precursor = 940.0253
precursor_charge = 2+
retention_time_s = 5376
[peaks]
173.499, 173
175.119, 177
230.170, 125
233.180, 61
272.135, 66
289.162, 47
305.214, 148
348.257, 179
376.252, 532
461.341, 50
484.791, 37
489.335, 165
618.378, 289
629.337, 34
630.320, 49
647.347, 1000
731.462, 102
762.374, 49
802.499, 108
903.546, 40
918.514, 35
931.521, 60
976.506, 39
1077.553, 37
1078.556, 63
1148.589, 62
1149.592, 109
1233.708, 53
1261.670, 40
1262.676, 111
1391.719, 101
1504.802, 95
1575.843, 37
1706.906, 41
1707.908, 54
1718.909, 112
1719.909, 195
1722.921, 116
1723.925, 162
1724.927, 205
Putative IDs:
#1 [TMTpro]-AIELATTLDGSLTNR, 0.99
Modifications: a TMTpro tag on the N-terminus | Explained intensity: 63% | Bond coverage: 10 of 14 | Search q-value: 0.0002 | Residues the ladder does not order: T7-L8, G10-T13
Interpreted peaks:
| m/z | ion |
|---|---|
| 175.119 | y1 |
| 272.135 | y2-NH3 |
| 289.162 | y2 |
| 305.214 | tag ion |
| 348.257 | a1 |
| 376.252 | b1 |
| 461.341 | a2 |
| 489.335 | b2 |
| 618.378 | b3 |
| 629.337 | y6-H2O |
| 630.320 | y6-NH3 |
| 647.347 | y6 |
| 731.462 | b4 |
| 762.374 | y7 |
| 802.499 | b5 |
| 903.546 | b6 |
| 931.521 | parent-NH3^2 |
| 976.506 | y9 |
| 1077.553 | y10 |
| 1148.589 | y11 |
| 1261.670 | y12 |

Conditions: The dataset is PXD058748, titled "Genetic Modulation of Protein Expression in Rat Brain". Biological source: Rattus norvegicus. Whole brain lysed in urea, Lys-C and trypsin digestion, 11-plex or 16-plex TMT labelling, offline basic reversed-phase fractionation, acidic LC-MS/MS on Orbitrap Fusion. Sample details: material: whole brain. Digestion: trypsin. Mass spectrometer: Orbitrap Fusion. Fragmentation method: HCD.